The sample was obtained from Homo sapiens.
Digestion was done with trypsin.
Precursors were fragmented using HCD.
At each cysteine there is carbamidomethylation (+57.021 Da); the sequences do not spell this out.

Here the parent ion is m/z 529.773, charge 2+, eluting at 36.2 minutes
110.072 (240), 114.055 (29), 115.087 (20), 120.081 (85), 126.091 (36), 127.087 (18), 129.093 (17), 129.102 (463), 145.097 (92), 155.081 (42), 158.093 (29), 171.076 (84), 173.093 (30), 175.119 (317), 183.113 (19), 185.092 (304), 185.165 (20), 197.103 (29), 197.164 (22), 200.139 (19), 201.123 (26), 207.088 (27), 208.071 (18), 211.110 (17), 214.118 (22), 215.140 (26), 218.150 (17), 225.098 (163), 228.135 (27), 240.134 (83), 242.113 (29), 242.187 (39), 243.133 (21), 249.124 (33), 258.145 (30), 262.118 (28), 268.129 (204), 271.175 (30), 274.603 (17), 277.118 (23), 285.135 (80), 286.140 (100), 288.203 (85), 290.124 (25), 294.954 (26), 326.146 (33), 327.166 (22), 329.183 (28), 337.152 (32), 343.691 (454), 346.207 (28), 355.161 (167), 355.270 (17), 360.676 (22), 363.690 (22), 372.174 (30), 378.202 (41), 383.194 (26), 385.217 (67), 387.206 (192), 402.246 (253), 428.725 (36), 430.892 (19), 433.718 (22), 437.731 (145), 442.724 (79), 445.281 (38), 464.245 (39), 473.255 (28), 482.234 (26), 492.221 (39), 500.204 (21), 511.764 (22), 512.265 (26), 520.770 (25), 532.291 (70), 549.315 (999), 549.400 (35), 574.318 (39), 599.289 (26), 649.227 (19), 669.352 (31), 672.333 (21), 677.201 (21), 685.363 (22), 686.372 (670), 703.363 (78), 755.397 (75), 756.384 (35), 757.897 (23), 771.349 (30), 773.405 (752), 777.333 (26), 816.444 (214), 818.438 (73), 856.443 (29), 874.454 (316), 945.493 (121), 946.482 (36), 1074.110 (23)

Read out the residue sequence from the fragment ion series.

The neutral mass of the precursor (m/z 529.773, 2+) is 1057.531 Da.

The y ions, taken from the C-terminus, build up from water plus a proton (19.018):
y1 175.119: +156.101 = R
y2 288.203: +113.084 = L/I
y3 402.246: +114.043 = N
y4 549.315: +147.069 = F
y5 686.372: +137.057 = H
y6 773.405: +87.033 = S
y7 874.454: +101.049 = T
y8 945.493: +71.039 = A
How far from the last y ion to MH+? 113.05 = A with the terminal +42.01

b ions read from the N-terminal end; the starting point is a proton (1.007):
b1 114.055: +113.048 = A with the terminal +42.01
b2 185.092: +71.037 = A
b3 286.140: +101.048 = T
b? 771.349: +485.209 = an unresolved gap
Mass difference, last b ion to MH+ minus H2O: 269.18 = a gap (could be L/I + R, in either order)

The peptide assignment is [+42.0106]-AATSHFNIR, for which the calculated mass is 1057.530 Da. Note that the steps do not separate L from I.

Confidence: 99%
Matched peaks:
  175.12 y1
  288.20 y2
  402.25 y3
  549.32 y4
  686.37 y5
  343.69 y5++
  773.41 y6
  387.21 y6++
  874.45 y7
  437.73 y7++
  945.49 y8
  473.26 y8++
  114.06 b1
  185.09 b2
  286.14 b3
  771.35 b7
  158.09 y1-NH3
  271.18 y2-NH3
  385.22 y3-NH3
  532.29 y4-NH3
  669.35 y5-NH3
  755.40 y6-H2O
  756.38 y6-NH3
  378.20 y6-H2O++
  856.44 y7-H2O
  428.73 y7-H2O++
  464.25 y8-H2O++
  268.13 b3-H2O
  355.16 b4-H2O
  492.22 b5-H2O
  433.72 b8-H2O++
  258.15 a3
  520.77 parent-H2O++
  145.10 internal AT-CO
  155.08 internal AT-H2O
  173.09 internal AT
  197.10 internal SH-CO
  200.14 internal NI-CO
  207.09 internal SH-H2O
  225.10 internal SH
  228.14 internal NI
  262.12 internal FN
  285.14 internal HF
  326.15 internal TSH
  512.27 internal HFNI
  110.07 imm H
  120.08 imm F